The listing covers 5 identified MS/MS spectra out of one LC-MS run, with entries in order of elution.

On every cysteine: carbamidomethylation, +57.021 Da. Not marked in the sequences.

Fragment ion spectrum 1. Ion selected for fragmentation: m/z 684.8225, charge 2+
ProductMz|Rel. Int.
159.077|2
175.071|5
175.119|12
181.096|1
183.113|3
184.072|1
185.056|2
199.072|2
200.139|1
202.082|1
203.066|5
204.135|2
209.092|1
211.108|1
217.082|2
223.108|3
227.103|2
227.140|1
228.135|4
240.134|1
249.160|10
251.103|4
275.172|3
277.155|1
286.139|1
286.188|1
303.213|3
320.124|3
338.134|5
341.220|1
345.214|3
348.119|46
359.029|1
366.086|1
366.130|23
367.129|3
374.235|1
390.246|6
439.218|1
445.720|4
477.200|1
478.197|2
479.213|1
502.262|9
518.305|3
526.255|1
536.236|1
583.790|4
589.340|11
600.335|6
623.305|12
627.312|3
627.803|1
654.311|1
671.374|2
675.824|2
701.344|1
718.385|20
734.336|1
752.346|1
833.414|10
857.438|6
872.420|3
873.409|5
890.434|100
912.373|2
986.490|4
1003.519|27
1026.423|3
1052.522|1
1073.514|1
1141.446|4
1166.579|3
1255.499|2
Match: DSYIGDEAQSKR
ID confidence: very strong
Alternative assignments: none
Assignments: [(175.119, "y1 +R"), (303.213, "y2 +K"), (390.246, "y3 +S"), (518.305, "y4 +Q"), (589.340, "y5 +A"), (718.385, "y6 +E"), (833.414, "y7 +D"), (890.434, "y8 +G"), (445.720, "y8^2"), (1003.519, "y9 +I"), (502.262, "y9^2"), (1166.579, "y10 +Y"), (583.790, "y10^2"), (627.312, "y11^2 +S"), (203.066, "b2 +DS"), (366.130, "b3 +Y"), (479.213, "b4 +I"), (536.236, "b5 +G"), (286.188, "y2-NH3"), (872.420, "y8-H2O"), (873.409, "y8-NH3"), (986.490, "y9-NH3"), (185.056, "b2-H2O"), (348.119, "b3-H2O"), (175.071, "a2"), (338.134, "a3"), (675.824, "precursor-H2O^2"), (223.108, "int. SY-CO"), (249.160, "int. YI-CO"), (251.103, "int. SY"), (277.155, "int. YI"), (286.139, "int. IGD")]

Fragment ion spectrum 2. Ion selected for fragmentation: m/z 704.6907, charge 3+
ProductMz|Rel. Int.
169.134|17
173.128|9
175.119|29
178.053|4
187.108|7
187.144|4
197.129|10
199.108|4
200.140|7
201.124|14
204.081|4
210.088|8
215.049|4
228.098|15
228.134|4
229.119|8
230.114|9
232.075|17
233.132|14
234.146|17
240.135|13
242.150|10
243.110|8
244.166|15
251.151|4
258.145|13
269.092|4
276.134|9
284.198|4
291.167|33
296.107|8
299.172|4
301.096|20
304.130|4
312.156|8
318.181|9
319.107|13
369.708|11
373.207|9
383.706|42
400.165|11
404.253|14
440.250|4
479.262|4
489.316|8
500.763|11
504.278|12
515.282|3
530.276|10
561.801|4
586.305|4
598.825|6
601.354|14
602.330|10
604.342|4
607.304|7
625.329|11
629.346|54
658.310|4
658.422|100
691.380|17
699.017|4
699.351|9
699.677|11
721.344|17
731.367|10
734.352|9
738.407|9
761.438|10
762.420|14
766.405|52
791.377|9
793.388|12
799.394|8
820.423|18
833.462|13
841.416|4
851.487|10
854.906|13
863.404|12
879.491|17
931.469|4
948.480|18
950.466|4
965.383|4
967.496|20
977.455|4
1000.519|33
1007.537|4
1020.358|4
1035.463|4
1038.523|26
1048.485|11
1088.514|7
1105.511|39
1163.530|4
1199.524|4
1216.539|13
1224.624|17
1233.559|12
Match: MREILHVQGGQCGNQIGSK
ID confidence: strong
Alternative assignments: none
Assignments: [(234.146, "y2 +SK"), (291.167, "y3 +G"), (404.253, "y4 +I"), (863.404, "y8"), (1048.485, "y10 +GQ"), (1105.511, "y11 +G"), (1233.559, "y12 +Q"), (530.276, "b4"), (879.491, "b7 +LHV"), (440.250, "b7^2"), (1007.537, "b8 +Q"), (504.278, "b8^2"), (625.329, "b11^2 +GGQ"), (854.906, "b15^2"), (515.282, "y5-NH3"), (258.145, "y5-NH3^2"), (1216.539, "y12-NH3"), (658.310, "y13-NH3^2"), (400.165, "b3-NH3"), (762.420, "b6-H2O"), (699.017, "precursor-NH3^3"), (243.110, "int. QGG"), (299.172, "int. QIG"), (699.351, "precursor-NH3^3 iso1")]

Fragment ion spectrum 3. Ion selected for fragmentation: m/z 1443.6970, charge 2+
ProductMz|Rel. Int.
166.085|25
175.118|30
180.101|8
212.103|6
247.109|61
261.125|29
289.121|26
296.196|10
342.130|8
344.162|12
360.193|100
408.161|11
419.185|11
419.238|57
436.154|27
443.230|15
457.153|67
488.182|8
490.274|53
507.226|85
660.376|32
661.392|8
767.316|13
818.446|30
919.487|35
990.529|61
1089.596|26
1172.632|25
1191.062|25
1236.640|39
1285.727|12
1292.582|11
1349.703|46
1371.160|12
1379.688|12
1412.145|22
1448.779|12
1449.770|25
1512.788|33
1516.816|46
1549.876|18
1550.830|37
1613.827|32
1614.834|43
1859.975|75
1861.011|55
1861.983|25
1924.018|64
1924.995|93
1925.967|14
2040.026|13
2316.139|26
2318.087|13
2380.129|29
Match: VMLMPEDDPNMTYIM[Oxidation]VATGTGIAPFR
ID confidence: strong
Alternative assignments: none
Assignments: [(175.118, "y1 +R"), (419.238, "y3 +PF"), (490.274, "y4 +A"), (660.376, "y6 +GI"), (818.446, "y8 +GT"), (919.487, "y9 +T"), (990.529, "y10 +A"), (1089.596, "y11 +V"), (1236.640, "y12 +M[Oxidation]"), (1349.703, "y13 +I"), (1512.788, "y14 +Y"), (1613.827, "y15 +T"), (1172.632, "y12-CH4SO"), (1448.779, "y14-CH4SO"), (342.130, "int. PED"), (360.193, "int. IM[Oxidation]V"), (457.153, "int. PEDD"), (1614.834, "y15 iso1")]

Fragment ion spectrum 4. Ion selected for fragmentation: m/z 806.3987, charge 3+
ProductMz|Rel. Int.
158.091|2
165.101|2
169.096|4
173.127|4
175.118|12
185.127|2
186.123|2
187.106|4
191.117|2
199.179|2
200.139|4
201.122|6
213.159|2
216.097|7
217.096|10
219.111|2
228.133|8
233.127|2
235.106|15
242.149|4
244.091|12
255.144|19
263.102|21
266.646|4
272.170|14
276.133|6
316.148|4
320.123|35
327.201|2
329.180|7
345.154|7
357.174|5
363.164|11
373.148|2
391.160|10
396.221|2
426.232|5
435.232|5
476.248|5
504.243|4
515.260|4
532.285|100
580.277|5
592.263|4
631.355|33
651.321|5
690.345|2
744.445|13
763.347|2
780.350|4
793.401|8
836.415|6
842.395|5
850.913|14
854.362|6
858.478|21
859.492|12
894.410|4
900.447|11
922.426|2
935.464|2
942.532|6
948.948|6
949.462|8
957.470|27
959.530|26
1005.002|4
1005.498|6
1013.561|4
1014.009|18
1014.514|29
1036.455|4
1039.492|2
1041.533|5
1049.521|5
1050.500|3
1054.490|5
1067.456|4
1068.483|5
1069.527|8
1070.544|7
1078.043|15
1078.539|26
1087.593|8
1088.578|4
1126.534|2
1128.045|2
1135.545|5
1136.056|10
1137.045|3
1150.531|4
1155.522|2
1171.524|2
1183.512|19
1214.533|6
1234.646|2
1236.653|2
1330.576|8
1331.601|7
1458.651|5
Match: FGGSVNVDFMEFQTNLVPYPR
ID confidence: very strong
Alternative assignments: none
Assignments: [(175.118, "y1 +R"), (272.170, "y2 +P"), (435.232, "y3 +Y"), (532.285, "y4 +P"), (266.646, "y4^2"), (631.355, "y5 +V"), (744.445, "y6 +L"), (858.478, "y7 +N"), (959.530, "y8 +T"), (1087.593, "y9 +Q"), (1234.646, "y10 +F"), (1078.539, "y18^2"), (1135.545, "y20^2 +GG"), (1183.512, "b11"), (1330.576, "b12 +F"), (1458.651, "b13 +Q"), (158.091, "y1-NH3"), (255.144, "y2-NH3"), (515.260, "y4-NH3"), (1070.544, "y9-NH3"), (1069.527, "y18-H2O^2"), (1126.534, "y20-H2O^2"), (1036.455, "b10-H2O"), (169.096, "int. SV-H2O"), (187.106, "int. SV"), (200.139, "int. NL-CO"), (213.159, "int. LV"), (216.097, "int. TN"), (228.133, "int. NL"), (235.106, "int. DF-CO"), (263.102, "int. DF"), (276.133, "int. FQ"), (327.201, "int. NLV"), (329.180, "int. TNL"), (1136.056, "y20^2 iso1")]

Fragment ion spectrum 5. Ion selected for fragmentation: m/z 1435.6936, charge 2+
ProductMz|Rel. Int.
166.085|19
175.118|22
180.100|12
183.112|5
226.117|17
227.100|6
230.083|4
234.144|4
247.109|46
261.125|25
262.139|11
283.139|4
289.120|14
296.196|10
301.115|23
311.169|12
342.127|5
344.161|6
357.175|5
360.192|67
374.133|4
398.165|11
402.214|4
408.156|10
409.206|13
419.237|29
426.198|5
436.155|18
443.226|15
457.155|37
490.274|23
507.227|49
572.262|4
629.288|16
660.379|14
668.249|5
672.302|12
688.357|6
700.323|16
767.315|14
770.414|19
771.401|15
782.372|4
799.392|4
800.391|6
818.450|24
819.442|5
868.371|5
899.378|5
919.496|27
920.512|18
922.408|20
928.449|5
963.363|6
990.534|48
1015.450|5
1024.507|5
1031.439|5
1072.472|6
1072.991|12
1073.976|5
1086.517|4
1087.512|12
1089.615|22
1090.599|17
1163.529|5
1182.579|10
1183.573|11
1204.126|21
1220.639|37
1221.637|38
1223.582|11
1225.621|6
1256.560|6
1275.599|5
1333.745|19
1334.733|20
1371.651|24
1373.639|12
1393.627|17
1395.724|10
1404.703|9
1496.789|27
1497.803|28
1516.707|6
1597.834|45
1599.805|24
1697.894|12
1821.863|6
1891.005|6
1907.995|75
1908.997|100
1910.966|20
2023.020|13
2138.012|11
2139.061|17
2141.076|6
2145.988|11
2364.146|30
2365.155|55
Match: VMLMPEDDPNMTYIMVATGTGIAPFR
ID confidence: strong
Alternative assignments: none
Assignments: [(175.118, "y1 +R"), (419.237, "y3 +PF"), (490.274, "y4 +A"), (660.379, "y6 +GI"), (818.450, "y8 +GT"), (919.496, "y9 +T"), (990.534, "y10 +A"), (1220.639, "y12 +MV"), (1496.789, "y14 +YI"), (1597.834, "y15 +T"), (402.214, "y3-NH3"), (342.127, "int. PED"), (457.155, "int. PEDD"), (668.249, "int. PEDDPN"), (1221.637, "y12 iso1"), (1497.803, "y14 iso1")]

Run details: Proteolysis was carried out with trypsin. Source instrument: Q Exactive.